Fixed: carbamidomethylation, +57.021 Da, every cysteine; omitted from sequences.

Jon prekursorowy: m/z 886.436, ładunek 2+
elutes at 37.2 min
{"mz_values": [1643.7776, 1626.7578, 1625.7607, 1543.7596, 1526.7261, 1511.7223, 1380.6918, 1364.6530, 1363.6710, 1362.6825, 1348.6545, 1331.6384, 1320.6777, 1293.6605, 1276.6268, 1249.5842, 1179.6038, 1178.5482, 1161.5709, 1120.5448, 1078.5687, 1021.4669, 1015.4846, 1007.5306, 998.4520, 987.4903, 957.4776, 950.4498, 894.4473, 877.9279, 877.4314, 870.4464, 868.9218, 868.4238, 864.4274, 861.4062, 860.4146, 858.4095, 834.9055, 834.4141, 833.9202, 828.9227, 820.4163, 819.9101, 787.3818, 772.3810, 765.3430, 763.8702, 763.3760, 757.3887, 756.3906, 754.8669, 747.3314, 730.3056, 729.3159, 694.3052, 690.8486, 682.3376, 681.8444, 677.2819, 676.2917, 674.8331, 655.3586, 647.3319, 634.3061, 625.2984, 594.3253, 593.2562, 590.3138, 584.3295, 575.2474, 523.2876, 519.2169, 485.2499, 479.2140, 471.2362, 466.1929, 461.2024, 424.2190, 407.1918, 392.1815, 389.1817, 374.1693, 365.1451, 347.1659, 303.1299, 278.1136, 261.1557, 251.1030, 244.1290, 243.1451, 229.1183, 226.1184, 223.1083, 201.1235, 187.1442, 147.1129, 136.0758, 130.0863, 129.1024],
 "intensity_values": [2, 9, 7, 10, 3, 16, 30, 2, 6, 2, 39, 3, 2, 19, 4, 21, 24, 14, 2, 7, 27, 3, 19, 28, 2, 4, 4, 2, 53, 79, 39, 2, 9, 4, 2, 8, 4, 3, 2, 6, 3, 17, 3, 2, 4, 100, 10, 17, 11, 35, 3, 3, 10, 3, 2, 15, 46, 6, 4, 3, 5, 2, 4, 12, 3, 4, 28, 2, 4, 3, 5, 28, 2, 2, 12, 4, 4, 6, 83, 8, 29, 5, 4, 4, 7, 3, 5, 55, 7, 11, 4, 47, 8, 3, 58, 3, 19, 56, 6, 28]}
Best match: DIYSNTALHYAVYNK
Assignment confidence: 0.99
Alternatives: none in contention
Modified residues: none
Order taken from the database: none
Fragment matches: y1 147.1129; y2 261.1557; y3 424.2190; y4 523.2876; y5 594.3253; y6 757.3887; y7 894.4473; y8 1007.5306; y9 1078.5687; y10^2+ 590.3138; y11 1293.6605; y11^2+ 647.3319; y12 1380.6918; y12^2+ 690.8486; y13 1543.7596; y13^2+ 772.3810; y14^2+ 828.9227; b2 229.1183; b3 392.1815; b4 479.2140; b5 593.2562; b6 694.3052; b7 765.3430; b9 1015.4846; b10 1178.5482; b11 1249.5842; b11^2+ 625.2984; b12 1348.6545; b12^2+ 674.8331; b13 1511.7223; b14 1625.7607; y1-18 129.1024; y1-17 130.0863; y2-18 243.1451; y2-17 244.1290; y3-17 407.1918; y11-17 1276.6268; y12-18 1362.6825; y12-17 1363.6710; y12-18^2+ 681.8444; y12-17^2+ 682.3376; y13-17 1526.7261; y13-18^2+ 763.3760; y13-17^2+ 763.8702; y14-18^2+ 819.9101; y14-17^2+ 820.4163; b3-18 374.1693; b4-18 461.2024; b5-18 575.2474; b6-18 676.2917; b6-17 677.2819; b7-18 747.3314; b8-18 860.4146; b8-17 861.4062; b9-17 998.4520; b12-17 1331.6384; a2 201.1235; a9 987.4903; parent-18^2+ 877.4314; parent-17^2+ 877.9279; internal YS-28 223.1083; internal YS 251.1030; internal YN 278.1136; internal SNT 303.1299; internal YSN 365.1451; internal YSNT 466.1929; internal HYAV 471.2362; internal ALHY 485.2499; imm(Y) 136.0758; b14 isotope 1626.7578

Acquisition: Conditions of this sample: run type: standard. Fragmentation type: HCD. No biological sample was used; the peptides were synthesised.